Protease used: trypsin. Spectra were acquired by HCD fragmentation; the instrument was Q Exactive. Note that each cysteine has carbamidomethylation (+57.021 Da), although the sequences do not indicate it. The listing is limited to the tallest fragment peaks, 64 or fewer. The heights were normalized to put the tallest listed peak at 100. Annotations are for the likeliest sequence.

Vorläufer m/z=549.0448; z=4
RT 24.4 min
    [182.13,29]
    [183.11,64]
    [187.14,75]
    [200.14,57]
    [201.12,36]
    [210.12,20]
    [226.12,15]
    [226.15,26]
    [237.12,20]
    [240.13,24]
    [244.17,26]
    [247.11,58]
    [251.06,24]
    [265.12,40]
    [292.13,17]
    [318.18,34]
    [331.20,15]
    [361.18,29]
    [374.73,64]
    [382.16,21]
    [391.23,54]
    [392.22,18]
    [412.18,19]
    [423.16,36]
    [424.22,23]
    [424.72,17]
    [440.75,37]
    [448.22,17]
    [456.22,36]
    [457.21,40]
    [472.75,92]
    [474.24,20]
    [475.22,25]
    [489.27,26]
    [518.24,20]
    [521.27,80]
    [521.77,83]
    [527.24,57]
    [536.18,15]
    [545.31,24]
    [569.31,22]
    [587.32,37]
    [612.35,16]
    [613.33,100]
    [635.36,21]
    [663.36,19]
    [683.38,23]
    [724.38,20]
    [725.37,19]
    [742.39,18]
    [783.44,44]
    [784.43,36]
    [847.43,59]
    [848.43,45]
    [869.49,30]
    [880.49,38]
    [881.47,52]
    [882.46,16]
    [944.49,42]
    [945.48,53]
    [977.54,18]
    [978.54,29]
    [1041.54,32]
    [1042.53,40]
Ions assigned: 226.15 y2-18; 244.17 y2; 331.20 y3; 613.33 y6; 635.36 a5; 663.36 b5; 847.43 y14^2+; 869.49 y8
Call: TRKNYLAWYQQKPGQSPK
Conf.: 90%
Mods: none
Elemental formula: C100H153N29O27
Mass error: +0.5 ppm
Share of listed intensity explained: 13%
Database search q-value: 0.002
Observed mass: 2192.150 Da
Residues the ladder does not order: T1-N4, L6-Q10, Q11-K12, P13-Q15, P17-K18